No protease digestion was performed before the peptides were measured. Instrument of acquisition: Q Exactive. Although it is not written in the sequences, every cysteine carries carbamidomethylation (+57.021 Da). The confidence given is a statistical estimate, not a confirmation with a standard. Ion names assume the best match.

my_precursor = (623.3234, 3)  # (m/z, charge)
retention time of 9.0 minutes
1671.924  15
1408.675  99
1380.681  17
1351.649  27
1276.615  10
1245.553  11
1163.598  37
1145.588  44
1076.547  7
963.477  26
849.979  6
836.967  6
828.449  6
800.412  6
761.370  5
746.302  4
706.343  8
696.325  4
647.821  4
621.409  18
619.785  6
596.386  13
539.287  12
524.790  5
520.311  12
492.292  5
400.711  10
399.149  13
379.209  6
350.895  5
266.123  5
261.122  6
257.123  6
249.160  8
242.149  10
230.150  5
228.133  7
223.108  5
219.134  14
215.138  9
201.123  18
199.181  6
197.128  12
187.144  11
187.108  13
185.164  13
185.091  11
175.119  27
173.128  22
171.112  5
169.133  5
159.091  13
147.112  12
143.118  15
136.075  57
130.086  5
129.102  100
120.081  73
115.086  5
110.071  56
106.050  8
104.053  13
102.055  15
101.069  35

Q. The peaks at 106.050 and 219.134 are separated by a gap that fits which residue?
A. The gap amounts to 113.084; the matching residue is leucine or isoleucine (L/I) at residue mass 113.084.

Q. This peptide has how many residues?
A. Peptide length = 17 residues.

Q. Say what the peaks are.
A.
101.069,immonium Q
104.053,immonium M
106.050,y1
110.071,immonium H
136.075,immonium Y
143.118,a2
171.112,b2
201.123,y2-H2O
219.134,y2
228.133,int(GGL)
242.149,int(QL)
379.209,int(QLH)
400.711,b7^2+
647.821,b11^2+
696.325,b13-NH3^2+
800.412,b7
963.477,b8
1076.547,b9
1145.588,b10-H2O
1163.598,b10
1276.615,b11-H2O
1351.649,b12
1380.681,a13
1408.675,b13

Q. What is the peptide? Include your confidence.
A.
  LGHNQLHYLSMGGLQIS [very strong]

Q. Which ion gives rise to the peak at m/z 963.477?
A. You are looking at b8 at m/z 963.477, which corresponds to the first 8 residues (LGHNQLHY), charge 1+.